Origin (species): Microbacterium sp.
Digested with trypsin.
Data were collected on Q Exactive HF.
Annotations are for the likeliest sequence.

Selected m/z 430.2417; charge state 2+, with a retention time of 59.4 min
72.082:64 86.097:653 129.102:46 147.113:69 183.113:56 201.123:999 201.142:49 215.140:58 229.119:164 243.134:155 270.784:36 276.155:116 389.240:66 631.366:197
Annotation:
mz,ion
147.113,y1 +K
276.155,y2 +E
389.240,y3 +L
631.366,y5 +LE
229.119,b2 +DL
129.102,y1-H2O
201.123,a2
215.140,int LE-CO
243.134,int LE
86.097,imm. L/I
Rank 1: DLLELEK (0.99)
Modifications: none | Molecular formula: C38H66N8O14 | Precursor error: -1.2 ppm | Share of listed intensity explained: 92% | Backbone bonds with an ion: 4 of 6 | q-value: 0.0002 | Order taken from the database: D1-L2, L3-E4